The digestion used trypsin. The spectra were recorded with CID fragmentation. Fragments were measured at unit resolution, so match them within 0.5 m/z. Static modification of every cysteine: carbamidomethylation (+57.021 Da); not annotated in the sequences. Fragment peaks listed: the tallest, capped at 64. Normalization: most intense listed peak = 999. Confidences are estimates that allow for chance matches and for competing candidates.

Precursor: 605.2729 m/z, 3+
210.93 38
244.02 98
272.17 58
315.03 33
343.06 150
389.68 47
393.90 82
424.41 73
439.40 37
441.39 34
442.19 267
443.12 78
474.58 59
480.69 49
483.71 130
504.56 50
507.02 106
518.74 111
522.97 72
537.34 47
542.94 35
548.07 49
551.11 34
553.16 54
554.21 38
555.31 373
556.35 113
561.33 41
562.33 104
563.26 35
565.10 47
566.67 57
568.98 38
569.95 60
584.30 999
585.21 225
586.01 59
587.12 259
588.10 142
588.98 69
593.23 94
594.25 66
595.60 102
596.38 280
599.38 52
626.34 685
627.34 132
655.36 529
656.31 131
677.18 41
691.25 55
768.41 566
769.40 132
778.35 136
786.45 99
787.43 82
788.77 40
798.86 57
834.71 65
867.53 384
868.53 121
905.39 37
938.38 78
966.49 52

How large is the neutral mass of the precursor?
With 1.00728 as the proton mass, (m/z − 1.00728) × 3 = 1812.797 Da.

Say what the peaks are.
343.06 b6^2; 483.71 y9^2; 518.74 b9^2; 562.33 y5; 563.26 y5 13C; 691.25 y6; 778.35 y7; 798.86 b14^2; 905.39 b8; 966.49 y9

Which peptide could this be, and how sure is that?
1. IHGVDYYGMSETNEAK (firm)

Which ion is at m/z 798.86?
Ion b14^2 is the peak at m/z 798.86: the first 14 residues (IHGVDYYGMSETNE), charge 2+.

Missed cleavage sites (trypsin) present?
No, none.